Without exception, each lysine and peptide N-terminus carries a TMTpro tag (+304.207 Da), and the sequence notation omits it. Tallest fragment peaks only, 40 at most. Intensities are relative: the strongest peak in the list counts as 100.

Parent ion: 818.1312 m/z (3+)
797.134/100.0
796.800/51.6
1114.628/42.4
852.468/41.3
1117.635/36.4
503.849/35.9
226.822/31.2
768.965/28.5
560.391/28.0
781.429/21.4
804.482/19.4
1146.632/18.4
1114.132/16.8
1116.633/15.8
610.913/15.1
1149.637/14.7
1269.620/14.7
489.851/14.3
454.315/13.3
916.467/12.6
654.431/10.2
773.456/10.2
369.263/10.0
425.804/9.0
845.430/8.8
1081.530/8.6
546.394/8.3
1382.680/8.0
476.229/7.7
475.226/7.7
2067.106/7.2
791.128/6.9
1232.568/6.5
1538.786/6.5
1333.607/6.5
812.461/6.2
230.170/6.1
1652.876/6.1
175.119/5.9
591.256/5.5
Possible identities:
- KIGVLTSGGDAPGM(+15.99)NAAIR: 99%
PTMs: oxidation on M14
Chemical formula: C93[13C]14H184N26[15N]4O32S
Theoretical neutral mass: 2451.3765 Da
Precursor mass error: -1.9 ppm
Explained intensity: 62%
Bond coverage: 10 of 18
Measured neutral mass: 2451.372 Da
Stretches of unproven order: G8-D10, P12-I18
Assigned peaks:
175.119 y1 +R
845.430 y8
916.467 y9 +A
1232.568 y13
1333.607 y14 +T
369.263 b1^2 +K
425.804 b2^2 +I
454.315 b3^2 +G
503.849 b4^2 +V
560.391 b5^2 +L
610.913 b6^2 +T
654.431 b7^2 +S
768.965 b10^2 +GGD
804.482 b11^2 +A
781.429 y8-64
852.468 y9-64
1269.620 y14-64
1538.786 y17-64
796.800 prec-64^3
812.461 prec-17^3
797.134 prec-64^3 M+1

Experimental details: Protease for the digest: trypsin. MS instrument: Orbitrap Fusion Lumos.